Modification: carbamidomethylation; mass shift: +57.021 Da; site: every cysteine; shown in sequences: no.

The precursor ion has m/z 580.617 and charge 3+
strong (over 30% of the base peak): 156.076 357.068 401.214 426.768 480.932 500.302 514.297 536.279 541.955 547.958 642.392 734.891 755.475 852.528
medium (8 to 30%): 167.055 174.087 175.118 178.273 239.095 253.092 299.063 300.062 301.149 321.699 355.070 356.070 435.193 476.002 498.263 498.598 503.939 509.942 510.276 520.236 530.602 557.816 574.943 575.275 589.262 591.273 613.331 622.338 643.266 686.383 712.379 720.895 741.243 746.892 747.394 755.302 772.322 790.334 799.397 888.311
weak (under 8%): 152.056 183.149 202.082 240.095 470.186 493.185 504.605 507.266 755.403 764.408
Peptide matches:
- NSS(ph)KEDFPIKLPER	0.95
Elemental formula: C73H119N20O27P; Calculated mass: 1738.8291 Da; Explained intensity: 54%; Residues the ladder does not order: N1-S2, P12-E13
Annotation:
642.392: y5
401.214: y3
514.297: y4
500.302: y8^2+
755.475: y6
547.958: parent-H3PO4^3+
426.768: y7^2+
852.528: y7
686.383: y11^2+
575.275: parent-NH3^3+ iso1
622.338: y10^2+
888.311: b7
574.943: parent-NH3^3+
720.895: y12-H3PO4^2+
175.118: y1
321.699: y5^2+
643.266: b6-H3PO4
520.236: internal-KEDF
741.243: b6
790.334: b7-H3PO4
557.816: y9^2+
613.331: y10-H2O^2+
174.087: a2
764.408: y13-H3PO4^2+
493.185: b8^2+
202.082: b2

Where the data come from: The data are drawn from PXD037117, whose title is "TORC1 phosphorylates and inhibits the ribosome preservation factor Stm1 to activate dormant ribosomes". Organisms in this study: Saccharomyces cerevisiae and Homo sapiens. Sample conditions: extract: phosphopeptides (Fe(III)-IMAC enrichment). Acquisition was done on Orbitrap Fusion Lumos.